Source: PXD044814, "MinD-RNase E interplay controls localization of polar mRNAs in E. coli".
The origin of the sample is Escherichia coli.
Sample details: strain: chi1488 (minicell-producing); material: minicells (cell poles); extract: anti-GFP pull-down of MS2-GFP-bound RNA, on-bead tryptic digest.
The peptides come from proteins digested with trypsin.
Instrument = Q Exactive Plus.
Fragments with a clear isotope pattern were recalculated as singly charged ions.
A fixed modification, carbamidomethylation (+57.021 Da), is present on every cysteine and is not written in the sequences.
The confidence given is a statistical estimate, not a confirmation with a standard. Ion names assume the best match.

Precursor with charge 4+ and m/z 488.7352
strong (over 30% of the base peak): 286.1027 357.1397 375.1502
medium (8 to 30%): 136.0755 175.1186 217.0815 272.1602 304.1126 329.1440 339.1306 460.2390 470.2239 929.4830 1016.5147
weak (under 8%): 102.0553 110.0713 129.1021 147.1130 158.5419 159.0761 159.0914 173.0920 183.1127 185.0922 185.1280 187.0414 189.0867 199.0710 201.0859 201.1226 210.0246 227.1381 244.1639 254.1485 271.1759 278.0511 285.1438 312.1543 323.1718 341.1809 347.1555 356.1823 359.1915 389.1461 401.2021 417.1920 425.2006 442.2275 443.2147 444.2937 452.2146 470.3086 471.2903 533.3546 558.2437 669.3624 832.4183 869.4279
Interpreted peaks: {"y1+": 147.1130, "y6+": 669.3624, "y7+": 832.4183, "y8+": 929.4830, "y9+": 1016.5147, "b2+": 201.0859, "y1-H2O+": 129.1021, "a2+": 173.0920, "Imm-E": 102.0553, "Imm-H": 110.0713, "Imm-Y": 136.0755, "Imm-W": 159.0914}
Ranked matches: {"AEWSGEYISPYAEHGKK": 0.90}
Mods: none; Share of listed intensity explained: 13%; Protein match: Met repressor (metJ, P0A8U8); Residues: 2-18; Precursor neutral mass: 1950.912 Da; Stretches of unproven order: A1-E2, W3-I8, A12-K16